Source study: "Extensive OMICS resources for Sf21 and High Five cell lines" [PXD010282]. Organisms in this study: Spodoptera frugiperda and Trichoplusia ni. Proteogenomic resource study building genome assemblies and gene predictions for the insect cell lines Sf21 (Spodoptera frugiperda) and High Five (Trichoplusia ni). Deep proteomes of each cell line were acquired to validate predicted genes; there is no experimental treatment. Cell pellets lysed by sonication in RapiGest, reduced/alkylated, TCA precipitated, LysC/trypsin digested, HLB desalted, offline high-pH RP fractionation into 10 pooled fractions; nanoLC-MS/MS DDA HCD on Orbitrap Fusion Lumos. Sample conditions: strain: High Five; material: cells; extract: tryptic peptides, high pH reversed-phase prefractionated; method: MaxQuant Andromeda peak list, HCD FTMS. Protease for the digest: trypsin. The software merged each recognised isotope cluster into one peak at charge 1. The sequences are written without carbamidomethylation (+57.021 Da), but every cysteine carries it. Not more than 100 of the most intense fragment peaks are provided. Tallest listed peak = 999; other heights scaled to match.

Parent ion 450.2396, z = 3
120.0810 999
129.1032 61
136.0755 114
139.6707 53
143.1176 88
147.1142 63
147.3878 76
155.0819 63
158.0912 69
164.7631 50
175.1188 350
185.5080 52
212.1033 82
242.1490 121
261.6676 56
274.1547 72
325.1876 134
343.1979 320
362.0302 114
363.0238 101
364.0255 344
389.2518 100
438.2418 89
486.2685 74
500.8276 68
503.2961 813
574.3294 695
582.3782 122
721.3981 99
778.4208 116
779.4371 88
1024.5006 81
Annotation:
175.1188	y1 +R
389.2518	y3 +TL
503.2961	y4 +N
574.3294	y5 +A
721.3981	y6 +F
778.4208	y7 +G
438.2418	y8 2+ +P
242.1490	b2 +IQ
343.1979	b3 +T
158.0912	y1-NH3
486.2685	y4-NH3
325.1876	b3-H2O
155.0819	PG internal
120.0810	imm. F
Possible sequences: {"IQTMPGFANTLR": "very high, 99%"}
Mods: none
Theoretical neutral mass: 1347.6969 Da
Bond coverage: 9 of 11
Source protein: Phosphate carrier protein, mitochondrial (LOC113492332, A0A7E5VBD8)
Location: 183-194
Taxon: Trichoplusia ni
Measured neutral mass: 1347.697 Da
Order not fixed by the main ion series: I1-Q2, T10-L11